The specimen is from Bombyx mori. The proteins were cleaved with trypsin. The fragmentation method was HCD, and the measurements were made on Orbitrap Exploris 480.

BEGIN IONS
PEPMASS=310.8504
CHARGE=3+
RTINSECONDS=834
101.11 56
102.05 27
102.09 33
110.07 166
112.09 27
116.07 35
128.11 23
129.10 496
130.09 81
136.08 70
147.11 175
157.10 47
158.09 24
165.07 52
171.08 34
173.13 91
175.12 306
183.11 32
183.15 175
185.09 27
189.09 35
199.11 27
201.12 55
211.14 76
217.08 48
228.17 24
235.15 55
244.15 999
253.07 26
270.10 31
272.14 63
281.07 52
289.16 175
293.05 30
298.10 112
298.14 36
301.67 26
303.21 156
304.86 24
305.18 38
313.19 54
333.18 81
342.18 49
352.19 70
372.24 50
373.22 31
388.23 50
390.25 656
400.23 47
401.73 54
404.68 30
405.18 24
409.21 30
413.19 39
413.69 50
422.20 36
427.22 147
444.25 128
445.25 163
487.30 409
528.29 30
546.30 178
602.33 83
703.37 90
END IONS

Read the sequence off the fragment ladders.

Neutral mass 929.529 Da (precursor m/z 310.8504, 3+).

Beginning at water plus a proton (19.018), read the y ions from the C-terminus:
y1 175.12: +156.10 = R
y2 303.21: +128.09 = K
y3 390.25: +87.04 = S
y4 487.30: +97.05 = P
y5 602.33: +115.03 = D
y6 703.37: +101.04 = T
Remainder from the last y ion to MH+: 227.17 = a gap that fits K + V (order open)

The b ions, taken from the N-terminus, build up from a proton (1.007):
b2 228.17: +227.16 = a gap that fits K + V (order open)
b4 444.25: +216.08 = a gap that fits D + T, or E + S (order open)

Putting the steps together: [227.16 Da]TDPSKR. This is not a full sequence.

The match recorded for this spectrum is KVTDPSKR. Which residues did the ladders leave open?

227.16 = KV (calculated 227.163)
Calculated mass 929.529 Da; observed 929.529 Da.

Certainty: almost certain
Ions assigned:
| m/z | ion |
|---|---|
| 101.11 | a1 |
| 112.09 | Imm-R-NH3 |
| 157.10 | PS-CO internal |
| 158.09 | y1-NH3 |
| 173.13 | VT-CO internal |
| 175.12 | y1 |
| 183.11 | VT-H2O internal |
| 185.09 | PS internal |
| 189.09 | TD-CO internal |
| 201.12 | VT internal |
| 211.14 | b2-NH3 |
| 217.08 | TD internal |
| 228.17 | b2 |
| 235.15 | y4-H2O²⁺ |
| 244.15 | y4²⁺ |
| 301.67 | y5²⁺ |
| 303.21 | y2 |
| 305.18 | p-NH3³⁺ |
| 313.19 | PSK internal |
| 352.19 | y6²⁺ |
| 372.24 | y3-H2O |
| 373.22 | y3-NH3 |
| 390.25 | y3 |
| 401.73 | y7²⁺ |
| 427.22 | b4-NH3 |
| 444.25 | b4 |
| 487.30 | y4 |
| 602.33 | y5 |
| 703.37 | y6 |